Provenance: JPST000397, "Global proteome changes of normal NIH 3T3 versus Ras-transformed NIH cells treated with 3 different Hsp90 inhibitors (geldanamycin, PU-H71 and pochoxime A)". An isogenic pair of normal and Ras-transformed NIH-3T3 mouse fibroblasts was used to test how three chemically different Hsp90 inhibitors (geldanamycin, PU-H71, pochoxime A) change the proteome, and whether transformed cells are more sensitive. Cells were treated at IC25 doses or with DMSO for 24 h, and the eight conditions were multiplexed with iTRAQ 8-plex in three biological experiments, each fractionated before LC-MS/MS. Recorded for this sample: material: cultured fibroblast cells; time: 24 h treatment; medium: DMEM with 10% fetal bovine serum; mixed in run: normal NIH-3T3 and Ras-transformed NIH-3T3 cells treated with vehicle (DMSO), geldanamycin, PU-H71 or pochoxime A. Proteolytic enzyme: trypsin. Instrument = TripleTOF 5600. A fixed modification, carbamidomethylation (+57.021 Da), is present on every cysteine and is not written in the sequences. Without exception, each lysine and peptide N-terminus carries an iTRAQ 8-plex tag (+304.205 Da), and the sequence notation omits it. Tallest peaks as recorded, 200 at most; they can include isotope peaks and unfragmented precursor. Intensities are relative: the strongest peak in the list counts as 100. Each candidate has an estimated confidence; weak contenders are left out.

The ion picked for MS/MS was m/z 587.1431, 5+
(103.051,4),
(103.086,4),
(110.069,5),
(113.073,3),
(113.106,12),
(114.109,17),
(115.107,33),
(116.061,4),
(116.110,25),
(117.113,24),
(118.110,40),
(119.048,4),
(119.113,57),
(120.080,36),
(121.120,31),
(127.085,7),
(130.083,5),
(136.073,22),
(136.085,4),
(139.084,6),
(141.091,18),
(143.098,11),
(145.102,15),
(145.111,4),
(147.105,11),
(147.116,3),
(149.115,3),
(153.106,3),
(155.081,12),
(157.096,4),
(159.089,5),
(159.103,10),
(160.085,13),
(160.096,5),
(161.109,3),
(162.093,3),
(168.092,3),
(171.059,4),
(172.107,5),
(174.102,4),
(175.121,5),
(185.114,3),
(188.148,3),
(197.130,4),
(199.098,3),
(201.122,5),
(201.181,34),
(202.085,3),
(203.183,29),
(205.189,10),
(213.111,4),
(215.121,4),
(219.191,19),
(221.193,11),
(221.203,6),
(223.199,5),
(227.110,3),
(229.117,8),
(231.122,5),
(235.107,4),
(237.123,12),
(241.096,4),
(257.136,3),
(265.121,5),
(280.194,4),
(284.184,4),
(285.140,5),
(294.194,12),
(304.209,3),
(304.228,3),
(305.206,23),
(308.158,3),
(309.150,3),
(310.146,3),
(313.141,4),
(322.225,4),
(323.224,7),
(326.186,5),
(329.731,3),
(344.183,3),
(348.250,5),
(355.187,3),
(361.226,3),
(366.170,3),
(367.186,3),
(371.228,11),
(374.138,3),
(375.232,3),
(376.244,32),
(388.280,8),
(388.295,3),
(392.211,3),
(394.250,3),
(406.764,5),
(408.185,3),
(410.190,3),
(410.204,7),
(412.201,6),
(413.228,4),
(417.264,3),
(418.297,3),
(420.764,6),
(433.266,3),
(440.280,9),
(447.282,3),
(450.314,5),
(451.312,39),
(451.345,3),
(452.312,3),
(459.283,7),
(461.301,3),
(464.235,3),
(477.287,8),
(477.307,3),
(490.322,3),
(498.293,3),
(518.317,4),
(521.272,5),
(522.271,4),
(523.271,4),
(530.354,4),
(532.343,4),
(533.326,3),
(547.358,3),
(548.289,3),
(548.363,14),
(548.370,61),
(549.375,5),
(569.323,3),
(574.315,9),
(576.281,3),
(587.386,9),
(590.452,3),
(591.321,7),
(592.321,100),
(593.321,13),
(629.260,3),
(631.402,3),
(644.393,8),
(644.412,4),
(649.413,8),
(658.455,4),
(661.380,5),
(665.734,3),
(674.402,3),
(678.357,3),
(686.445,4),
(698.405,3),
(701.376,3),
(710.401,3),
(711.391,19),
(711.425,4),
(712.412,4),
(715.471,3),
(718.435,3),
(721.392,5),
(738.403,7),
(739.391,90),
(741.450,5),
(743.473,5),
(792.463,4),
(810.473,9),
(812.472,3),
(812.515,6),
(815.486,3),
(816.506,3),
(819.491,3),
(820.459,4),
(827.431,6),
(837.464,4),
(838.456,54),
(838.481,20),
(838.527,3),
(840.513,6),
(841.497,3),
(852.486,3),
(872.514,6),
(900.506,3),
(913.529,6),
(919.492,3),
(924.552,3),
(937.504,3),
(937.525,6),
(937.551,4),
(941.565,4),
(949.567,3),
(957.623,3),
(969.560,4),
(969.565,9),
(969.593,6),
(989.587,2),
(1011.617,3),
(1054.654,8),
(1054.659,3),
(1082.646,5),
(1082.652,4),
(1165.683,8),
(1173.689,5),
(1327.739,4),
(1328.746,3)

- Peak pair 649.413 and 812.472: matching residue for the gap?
  The separation is 163.059, consistent with tyrosine (Y) at residue mass 163.063.

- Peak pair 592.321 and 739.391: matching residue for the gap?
  gap=147.070; residue=phenylalanine (F); residue mass=147.068

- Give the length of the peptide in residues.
  Number of residues: 19.

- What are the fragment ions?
  b3 at 592.321, b4 at 739.391, y2 at 548.370, reporter ion at 119.113, b5 at 838.456, reporter ion at 118.110, y1 at 451.312, reporter ion at 115.107, b1 at 376.244, reporter ion at 121.120, reporter ion at 116.110, reporter ion at 117.113, immonium Y at 136.073, a4 at 711.391, reporter ion at 114.109, b3+i at 593.321, reporter ion at 113.106, int PG at 155.081, b3-H2O at 574.315, y3 at 649.413, int VE at 229.117, b2 at 477.287, int PG-CO at 127.085, b2-H2O at 459.283, y10^2 at 872.514, y5 at 913.529, b6 at 937.525, int PGPGK at 741.450, int VE-CO at 201.122, y2+i at 549.375, b4-H2O at 721.392, a1 at 348.250, int PGKV at 686.445, b5-H2O at 820.459, y2-H2O at 530.354, int PGKVE at 815.486, y3-H2O at 631.402, int GKVE at 718.435, y7-H2O^2 at 569.323, y13^3 at 665.734, y4 at 812.472, y1+i at 452.312, y12^2 at 949.567, y13-NH3^2 at 989.587

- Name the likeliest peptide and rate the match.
  ATDFVVPGPGKVEITYTPK
Chance of being right: 0.99
Alternative assignments: -